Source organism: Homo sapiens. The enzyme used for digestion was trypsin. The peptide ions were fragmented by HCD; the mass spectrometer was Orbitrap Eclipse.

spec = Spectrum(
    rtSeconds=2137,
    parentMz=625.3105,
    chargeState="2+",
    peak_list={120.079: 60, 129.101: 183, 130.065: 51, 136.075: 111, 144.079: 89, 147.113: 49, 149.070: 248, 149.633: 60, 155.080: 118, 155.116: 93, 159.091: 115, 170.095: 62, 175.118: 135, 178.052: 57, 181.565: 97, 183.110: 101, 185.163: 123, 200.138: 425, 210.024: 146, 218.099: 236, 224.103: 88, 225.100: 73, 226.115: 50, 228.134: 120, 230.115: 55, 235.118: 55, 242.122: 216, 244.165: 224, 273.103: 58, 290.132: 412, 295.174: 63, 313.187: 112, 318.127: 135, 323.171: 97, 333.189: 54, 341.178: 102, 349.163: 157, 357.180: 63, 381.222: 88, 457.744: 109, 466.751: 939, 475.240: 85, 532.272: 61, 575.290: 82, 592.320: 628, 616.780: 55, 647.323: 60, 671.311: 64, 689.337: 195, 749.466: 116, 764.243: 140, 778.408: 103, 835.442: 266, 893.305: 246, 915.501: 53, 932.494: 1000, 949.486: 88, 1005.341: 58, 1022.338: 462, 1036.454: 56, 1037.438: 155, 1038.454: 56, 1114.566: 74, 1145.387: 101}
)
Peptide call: WMPGSVPNHPK
Estimated confidence: 0.99
Theoretical neutral mass: 1248.6074 Da
Cleavages seen: 7 of 10
Protein: Beta-1,3-galactosyl-O-glycosyl-glycoprotein beta-1,6-N-acetylglucosaminyltransferase 3 (GCNT3, O95395)
Protein positions: 341-351
Measured neutral mass: 1248.606 Da
Residues whose order the peaks leave open: G4-V6, P7-N8
Peak assignments:
147.113  y1 +K
244.165  y2 +P
381.222  y3 +H
592.320  y5 +PN
835.442  y8 +GSV
932.494  y9 +P
466.751  y9^2
532.272  y10^2 +M
318.127  b2 +WM
129.101  y1-18
575.290  y5-17
457.744  y9-18^2
290.132  a2
155.080  internal-PG
235.118  internal-HP
349.163  internal-PNH
159.091  immonium W